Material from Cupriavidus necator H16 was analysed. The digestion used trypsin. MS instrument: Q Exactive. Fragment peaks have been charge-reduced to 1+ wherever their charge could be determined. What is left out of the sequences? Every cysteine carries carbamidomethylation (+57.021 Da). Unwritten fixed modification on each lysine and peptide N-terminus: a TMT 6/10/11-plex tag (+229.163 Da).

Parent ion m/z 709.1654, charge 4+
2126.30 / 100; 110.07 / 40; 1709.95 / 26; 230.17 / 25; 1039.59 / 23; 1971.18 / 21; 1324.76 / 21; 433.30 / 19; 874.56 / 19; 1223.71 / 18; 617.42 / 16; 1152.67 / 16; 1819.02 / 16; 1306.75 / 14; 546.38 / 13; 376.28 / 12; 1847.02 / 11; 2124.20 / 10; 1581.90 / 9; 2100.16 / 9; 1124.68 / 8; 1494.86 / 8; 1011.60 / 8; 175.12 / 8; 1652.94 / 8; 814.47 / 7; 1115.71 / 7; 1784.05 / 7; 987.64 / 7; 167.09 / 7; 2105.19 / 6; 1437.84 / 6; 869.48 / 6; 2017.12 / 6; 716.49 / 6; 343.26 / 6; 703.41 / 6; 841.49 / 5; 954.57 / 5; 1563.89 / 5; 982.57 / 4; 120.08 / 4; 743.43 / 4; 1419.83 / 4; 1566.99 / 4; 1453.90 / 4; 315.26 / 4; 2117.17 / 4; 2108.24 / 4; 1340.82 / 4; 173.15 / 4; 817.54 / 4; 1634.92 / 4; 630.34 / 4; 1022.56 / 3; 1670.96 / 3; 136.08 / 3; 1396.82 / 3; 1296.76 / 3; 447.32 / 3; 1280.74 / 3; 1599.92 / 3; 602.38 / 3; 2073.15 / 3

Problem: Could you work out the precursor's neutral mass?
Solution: (m/z − 1.00728) × 4 = 2832.632 Da.

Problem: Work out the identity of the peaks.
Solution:
376.28 → y(1)+ +K
433.30 → y(2)+ +G
546.38 → y(3)+ +L
617.42 → y(4)+ +A
716.49 → y(5)+ +V
817.54 → y(6)+ +T
874.56 → y(7)+ +G
987.64 → y(8)+ +L
1396.82 → y(13)+
869.48 → b(7)+
982.57 → b(8)+ +L
1039.59 → b(9)+ +G
1152.67 → b(10)+ +L
1223.71 → b(11)+ +A
1324.76 → b(12)+ +T
1437.84 → b(13)+ +I
1494.86 → b(14)+ +G
1581.90 → b(15)+ +S
1652.94 → b(16)+ +A
1709.95 → b(17)+ +G
1847.02 → b(18)+ +H
2017.12 → b(20)+ +LG
1022.56 → b(9)-NH3+
1306.75 → b(12)-H2O+
1419.83 → b(13)-H2O+
1563.89 → b(15)-H2O+
1634.92 → b(16)-H2O+
2100.16 → b(21)-H2O+
841.49 → a(7)+
954.57 → a(8)+
1011.60 → a(9)+
1124.68 → a(10)+
1296.76 → a(12)+
1819.02 → a(18)+
110.07 → H immonium
230.17 → whole tag

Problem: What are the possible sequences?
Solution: RNPGGASLGLATIGSAGHLGTVALGK
Probability correct: 99%
Not ruled out: none